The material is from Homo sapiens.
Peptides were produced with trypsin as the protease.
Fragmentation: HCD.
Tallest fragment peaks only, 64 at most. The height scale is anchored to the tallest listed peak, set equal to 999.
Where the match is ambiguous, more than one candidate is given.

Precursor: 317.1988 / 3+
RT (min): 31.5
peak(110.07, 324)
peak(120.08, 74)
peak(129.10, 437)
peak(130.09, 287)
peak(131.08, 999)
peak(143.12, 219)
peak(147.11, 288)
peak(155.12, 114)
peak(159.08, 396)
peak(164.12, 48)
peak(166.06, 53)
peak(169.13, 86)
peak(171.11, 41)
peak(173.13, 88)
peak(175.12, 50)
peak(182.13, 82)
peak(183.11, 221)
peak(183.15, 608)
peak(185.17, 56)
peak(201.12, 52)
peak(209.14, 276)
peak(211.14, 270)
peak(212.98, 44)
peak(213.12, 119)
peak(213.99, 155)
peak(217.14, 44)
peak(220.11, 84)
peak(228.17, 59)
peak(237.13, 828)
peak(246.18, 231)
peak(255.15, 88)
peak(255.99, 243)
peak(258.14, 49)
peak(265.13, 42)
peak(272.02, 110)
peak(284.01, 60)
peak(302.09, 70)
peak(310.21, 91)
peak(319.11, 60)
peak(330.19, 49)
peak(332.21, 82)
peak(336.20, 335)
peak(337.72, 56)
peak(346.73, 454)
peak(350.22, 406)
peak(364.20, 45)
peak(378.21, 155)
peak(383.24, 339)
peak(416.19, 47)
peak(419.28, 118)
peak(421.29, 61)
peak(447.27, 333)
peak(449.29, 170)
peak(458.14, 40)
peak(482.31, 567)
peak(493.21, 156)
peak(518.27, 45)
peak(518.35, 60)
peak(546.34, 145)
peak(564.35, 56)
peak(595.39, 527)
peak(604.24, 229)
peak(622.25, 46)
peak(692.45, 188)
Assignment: SAVPLVHVK - 99%
Modified residues: none | Explained intensity: 55% | Cleavages seen: 7 of 8 | Taxon: Homo sapiens | Observed mass: 948.575 Da | Residues whose order the peaks leave open: S1-A2
Marked peaks: 110.07 [imm(H)] | 129.10 [y1-H2O+] | 130.09 [y1-NH3+] | 131.08 [a2+] | 147.11 [y1+] | 159.08 [b2+] | 228.17 [y2-H2O+] | 246.18 [y2+] | 258.14 [b3+] | 310.21 [internal-VPL] | 336.20 [internal-VHV] | 346.73 [y6++] | 350.22 [internal-LVH] | 383.24 [y3+] | 447.27 [internal-PLVH] | 449.29 [internal-LVHV] | 482.31 [y4+] | 546.34 [internal-PLVHV] | 595.39 [y5+] | 692.45 [y6+]